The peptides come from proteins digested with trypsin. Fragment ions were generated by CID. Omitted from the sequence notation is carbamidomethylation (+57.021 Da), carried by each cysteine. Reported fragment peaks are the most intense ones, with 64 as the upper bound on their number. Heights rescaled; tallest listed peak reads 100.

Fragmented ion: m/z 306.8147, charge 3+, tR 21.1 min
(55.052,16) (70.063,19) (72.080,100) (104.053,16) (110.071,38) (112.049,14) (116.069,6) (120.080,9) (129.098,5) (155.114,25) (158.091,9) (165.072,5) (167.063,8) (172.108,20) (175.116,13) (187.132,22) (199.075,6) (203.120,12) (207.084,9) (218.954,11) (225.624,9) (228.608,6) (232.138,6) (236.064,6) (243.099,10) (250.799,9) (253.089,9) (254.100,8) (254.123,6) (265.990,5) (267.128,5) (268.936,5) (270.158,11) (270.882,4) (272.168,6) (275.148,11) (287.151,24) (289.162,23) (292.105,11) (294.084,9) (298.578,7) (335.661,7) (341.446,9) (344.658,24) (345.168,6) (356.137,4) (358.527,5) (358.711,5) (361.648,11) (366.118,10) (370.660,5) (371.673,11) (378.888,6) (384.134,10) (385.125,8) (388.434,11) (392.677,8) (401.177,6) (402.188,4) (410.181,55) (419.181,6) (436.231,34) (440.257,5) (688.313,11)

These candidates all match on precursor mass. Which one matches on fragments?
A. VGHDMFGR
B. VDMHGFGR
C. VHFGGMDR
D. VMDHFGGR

Option D, VMDHFGGR. Counting the matched b and y ions gives 3 for A, 5 for B, 2 for C and 8 for D.

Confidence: 99%
Peak annotations: 72.080 immonium V, 104.053 immonium M, 110.071 immonium H, 120.080 immonium F, 158.091 y1-NH3, 175.116 y1, 203.120 a2, 232.138 y2, 287.151 y5++, 289.162 y3, 335.661 y6-H2O++, 344.658 y6++, 384.134 int(MDH), 401.177 y7-H2O++, 410.181 y7++, 436.231 y4, 688.313 y6